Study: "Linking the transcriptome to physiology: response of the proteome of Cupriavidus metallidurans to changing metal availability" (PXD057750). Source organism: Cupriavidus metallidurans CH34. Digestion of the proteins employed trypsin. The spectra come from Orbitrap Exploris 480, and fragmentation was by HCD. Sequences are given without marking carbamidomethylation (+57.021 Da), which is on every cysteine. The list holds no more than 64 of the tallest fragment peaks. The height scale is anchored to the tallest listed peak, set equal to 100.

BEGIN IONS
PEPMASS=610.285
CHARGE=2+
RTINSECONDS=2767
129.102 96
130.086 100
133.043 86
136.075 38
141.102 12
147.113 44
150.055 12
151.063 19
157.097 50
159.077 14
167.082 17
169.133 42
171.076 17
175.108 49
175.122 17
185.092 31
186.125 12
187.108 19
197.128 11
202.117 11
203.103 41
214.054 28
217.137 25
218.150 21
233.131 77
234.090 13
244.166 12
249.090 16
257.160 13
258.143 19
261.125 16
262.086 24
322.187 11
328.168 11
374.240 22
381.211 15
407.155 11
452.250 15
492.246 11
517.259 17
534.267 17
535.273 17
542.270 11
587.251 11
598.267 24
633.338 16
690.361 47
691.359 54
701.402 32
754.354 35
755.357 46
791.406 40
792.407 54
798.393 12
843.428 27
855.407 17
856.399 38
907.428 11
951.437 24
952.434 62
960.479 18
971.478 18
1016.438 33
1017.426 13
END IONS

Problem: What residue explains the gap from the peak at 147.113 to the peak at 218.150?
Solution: The gap comes to 71.037. The residue that fits is alanine (A), residue mass 71.037.

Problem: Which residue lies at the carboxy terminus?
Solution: Lysine [K].

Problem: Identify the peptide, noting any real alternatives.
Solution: TM(ox)QDYIAYAK (confidence 0.99)

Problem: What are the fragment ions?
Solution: y(1) at 147.113, y(2) at 218.150, y(3) at 381.211, y(4) at 452.250, y(7) at 843.428, y(8) at 971.478, b(2) at 249.090, y(1)-H2O at 129.102, y(1)-NH3 at 130.086, b(2)-CH4SO at 185.092, imm. Y at 136.075

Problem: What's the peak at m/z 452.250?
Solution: What appears at m/z 452.250 is y(4), namely the last 4 residues (AYAK), charge 1+.

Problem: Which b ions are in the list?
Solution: b2.